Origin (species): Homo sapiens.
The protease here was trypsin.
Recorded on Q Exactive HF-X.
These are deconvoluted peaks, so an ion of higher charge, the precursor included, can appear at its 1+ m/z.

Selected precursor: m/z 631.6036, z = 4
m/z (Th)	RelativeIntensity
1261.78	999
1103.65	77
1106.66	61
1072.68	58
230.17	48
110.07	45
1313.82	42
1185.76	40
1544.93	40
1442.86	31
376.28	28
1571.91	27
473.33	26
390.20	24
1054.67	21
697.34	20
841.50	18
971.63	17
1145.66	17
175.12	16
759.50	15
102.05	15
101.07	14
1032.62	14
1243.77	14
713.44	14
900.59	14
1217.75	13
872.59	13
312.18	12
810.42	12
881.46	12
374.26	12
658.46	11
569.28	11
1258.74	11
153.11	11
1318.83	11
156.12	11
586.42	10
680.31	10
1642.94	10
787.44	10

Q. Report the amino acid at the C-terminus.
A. Arginine, written R.

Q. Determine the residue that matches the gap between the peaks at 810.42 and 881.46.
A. Measured gap 71.04 versus residue mass 71.04: a match to alanine (A).

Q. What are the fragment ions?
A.
y1 175.12
y2 312.18
y4 569.28
y5 697.34
y6 810.42
y7 881.46
b4 900.59
b5 971.63
b6 1072.68
b7 1185.76
b8 1313.82
b9 1442.86
b10 1571.91
b11 1642.94
y5-NH3 680.31
b6-H2O 1054.67
immonium Q 101.07
immonium E 102.05
immonium H 110.07
whole tag 230.17

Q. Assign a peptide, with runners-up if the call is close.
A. (tmt)-AK(tmt)LEATLQEEAAIQQEHR (very strong)